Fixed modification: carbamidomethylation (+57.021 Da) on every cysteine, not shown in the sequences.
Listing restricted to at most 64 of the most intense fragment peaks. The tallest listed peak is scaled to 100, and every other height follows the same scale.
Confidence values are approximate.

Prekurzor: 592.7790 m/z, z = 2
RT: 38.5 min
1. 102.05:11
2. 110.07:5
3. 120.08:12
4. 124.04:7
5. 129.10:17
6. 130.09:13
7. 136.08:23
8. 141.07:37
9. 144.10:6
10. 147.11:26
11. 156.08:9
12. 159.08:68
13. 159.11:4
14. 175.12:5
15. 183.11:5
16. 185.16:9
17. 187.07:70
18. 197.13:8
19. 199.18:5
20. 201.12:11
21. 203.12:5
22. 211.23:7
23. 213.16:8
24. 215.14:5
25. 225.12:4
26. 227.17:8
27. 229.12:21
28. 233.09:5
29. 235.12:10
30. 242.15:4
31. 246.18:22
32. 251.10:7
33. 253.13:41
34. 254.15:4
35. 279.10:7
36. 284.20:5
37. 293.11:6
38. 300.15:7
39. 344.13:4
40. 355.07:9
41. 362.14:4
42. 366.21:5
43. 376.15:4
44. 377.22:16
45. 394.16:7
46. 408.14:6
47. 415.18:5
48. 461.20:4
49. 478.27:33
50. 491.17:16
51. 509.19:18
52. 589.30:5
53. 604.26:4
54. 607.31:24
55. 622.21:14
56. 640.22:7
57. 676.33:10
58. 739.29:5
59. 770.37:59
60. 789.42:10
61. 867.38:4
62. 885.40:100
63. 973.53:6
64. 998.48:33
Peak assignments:
y1	147.11
y2	246.18
y3	377.22
y4	478.27
y5	607.31
y6	770.37
y7	885.40
y8	998.48
b2	187.07
b3	300.15
b4	415.18
y1-H2O	129.10
y1-NH3	130.09
y5-H2O	589.30
y7-H2O	867.38
a2	159.08
int. ID-CO	201.12
int. ID	229.12
int. TM	233.09
int. DY-CO	251.10
int. DY	279.10
int. YE	293.11
int. ETM-H2O	344.13
int. ETM	362.14
int. YET-H2O	376.15
int. YET	394.16
int. DYE	408.14
int. ETMV	461.20
int. DYET	509.19
imm. E	102.05
imm. Y	136.08
ID: GEIDYETMVK [99%]
Mods: none
Calculated mass: 1183.5431 Da
From protein: Myosin-2 essential light chain-like (LOC116291873, A0A6P8HQL0)

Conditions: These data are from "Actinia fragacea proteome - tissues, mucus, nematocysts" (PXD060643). The biological source of the sample is Actinia fragacea. Digest: trypsin. What were the spectra measured on? Q Exactive HF.